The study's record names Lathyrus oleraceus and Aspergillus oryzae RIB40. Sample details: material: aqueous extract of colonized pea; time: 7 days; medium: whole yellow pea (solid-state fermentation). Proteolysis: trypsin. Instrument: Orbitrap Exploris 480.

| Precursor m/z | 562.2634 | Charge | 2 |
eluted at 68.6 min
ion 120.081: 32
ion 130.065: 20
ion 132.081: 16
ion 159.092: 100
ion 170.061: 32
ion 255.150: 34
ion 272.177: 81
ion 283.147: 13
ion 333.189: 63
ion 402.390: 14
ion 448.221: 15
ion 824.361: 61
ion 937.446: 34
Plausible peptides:
- WLNDFDWK | near certain, 99%
Modified residues: none
Formula: C55H70N12O14
Theoretical neutral mass: 1122.5134 Da
Explained intensity: 75%
Protein match: DNA, SC005 (AO090005001384, Q2UQ56)
Residues: 68-75
Observed mass: 1122.512 Da
Residues the ladder does not order: N3-F5, W7-K8
Ion assignments:
y2 +WK 333.189
y3 +D 448.221
y6 +NDF 824.361
y7 +L 937.446
a2 272.177
imm(F) 120.081
imm(W) 159.092